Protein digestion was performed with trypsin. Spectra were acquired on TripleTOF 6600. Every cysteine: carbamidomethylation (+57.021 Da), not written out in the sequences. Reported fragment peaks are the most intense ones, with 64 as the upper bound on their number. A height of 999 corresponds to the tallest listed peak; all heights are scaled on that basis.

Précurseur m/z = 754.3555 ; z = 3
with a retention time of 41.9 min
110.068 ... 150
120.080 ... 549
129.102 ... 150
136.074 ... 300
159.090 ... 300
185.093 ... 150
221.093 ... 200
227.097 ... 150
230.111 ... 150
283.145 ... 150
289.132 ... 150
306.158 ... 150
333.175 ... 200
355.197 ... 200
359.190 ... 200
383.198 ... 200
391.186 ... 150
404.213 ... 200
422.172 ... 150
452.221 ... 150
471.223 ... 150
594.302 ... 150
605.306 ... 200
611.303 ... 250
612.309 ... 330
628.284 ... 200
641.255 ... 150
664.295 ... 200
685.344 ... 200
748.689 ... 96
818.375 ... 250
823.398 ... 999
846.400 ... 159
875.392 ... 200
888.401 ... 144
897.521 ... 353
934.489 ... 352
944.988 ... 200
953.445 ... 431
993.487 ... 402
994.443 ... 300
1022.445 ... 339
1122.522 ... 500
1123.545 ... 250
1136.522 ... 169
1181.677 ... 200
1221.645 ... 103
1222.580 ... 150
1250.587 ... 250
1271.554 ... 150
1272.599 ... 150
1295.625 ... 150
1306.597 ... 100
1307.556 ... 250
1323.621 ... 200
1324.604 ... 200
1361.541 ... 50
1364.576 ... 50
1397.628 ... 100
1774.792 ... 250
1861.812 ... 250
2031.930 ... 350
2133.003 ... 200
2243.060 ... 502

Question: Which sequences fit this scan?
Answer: QTGLSEGYGFVEFFSHAAADK (near certain)

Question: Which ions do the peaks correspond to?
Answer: 823.40 = y15(2+) | 120.08 = imm F | 1122.52 = y10 | 993.49 = y9 | 2031.93 = y19 | 1022.45 = b10-H2O | 612.31 = y6 | 136.07 = imm Y | 1774.79 = y16 | 611.30 = y11(2+) | 818.38 = b8-H2O | 1250.59 = b12-H2O | 1861.81 = y17 | 221.09 = internal GY | 333.18 = y3 | 359.19 = internal TGLS | 383.20 = b4-NH3 | 404.21 = y4 | 875.39 = b9-H2O | 2133.00 = y20 | 846.40 = y8 | 129.10 = y1-H2O | 230.11 = b2 | 594.30 = y6-H2O | 1397.63 = b13-H2O | 748.69 = prec-NH3(3+)

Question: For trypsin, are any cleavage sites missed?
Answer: Missed cleavages: none.

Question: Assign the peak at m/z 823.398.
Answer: The annotation at m/z 823.398 is y15(2+), which stands for the last 15 residues (GYGFVEFFSHAAADK), charge 2+.